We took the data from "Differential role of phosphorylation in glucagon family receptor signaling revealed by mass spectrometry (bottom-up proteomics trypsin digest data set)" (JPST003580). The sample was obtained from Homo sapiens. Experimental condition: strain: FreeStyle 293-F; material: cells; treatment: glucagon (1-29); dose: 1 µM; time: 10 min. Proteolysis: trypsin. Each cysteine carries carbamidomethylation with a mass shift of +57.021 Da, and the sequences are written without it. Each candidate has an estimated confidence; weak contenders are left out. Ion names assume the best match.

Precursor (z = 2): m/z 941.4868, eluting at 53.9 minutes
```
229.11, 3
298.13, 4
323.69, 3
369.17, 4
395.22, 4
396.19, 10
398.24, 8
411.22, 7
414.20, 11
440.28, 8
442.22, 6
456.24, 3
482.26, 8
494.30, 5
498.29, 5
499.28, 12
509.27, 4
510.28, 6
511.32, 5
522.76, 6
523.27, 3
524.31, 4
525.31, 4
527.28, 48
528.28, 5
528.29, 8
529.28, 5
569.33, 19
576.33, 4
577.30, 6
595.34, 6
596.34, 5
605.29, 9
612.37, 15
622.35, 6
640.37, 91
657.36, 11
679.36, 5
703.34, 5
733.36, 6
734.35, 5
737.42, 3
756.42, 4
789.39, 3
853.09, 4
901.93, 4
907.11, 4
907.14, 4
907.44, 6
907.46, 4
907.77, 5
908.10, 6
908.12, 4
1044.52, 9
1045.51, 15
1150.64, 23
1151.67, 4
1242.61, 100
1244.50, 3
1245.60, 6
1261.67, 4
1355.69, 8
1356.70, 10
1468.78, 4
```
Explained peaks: 1044.52 y9 | 522.76 y9++ | 1242.61 y11 | 1355.69 y12 | 1468.78 y13 | 414.20 b5 | 527.28 b6 | 640.37 b7 | 737.42 b8 | 396.19 b5-H2O | 509.27 b6-H2O | 622.35 b7-H2O | 499.28 a6 | 612.37 a7 | 1356.70 y12 isotope
Peptide: EAAAALLPTPPCESLVSR
P(correct): 90%
Chemical formula: C81H136N22O27S
Precursor error: -4.0 ppm
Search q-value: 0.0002
Protein: Zinc finger ZZ-type and EF-hand domain-containing protein 1 (ZZEF1, O43149)
Protein positions: 58-75
Organism: Homo sapiens
Stretches of unproven order: E1-A5, P10-R18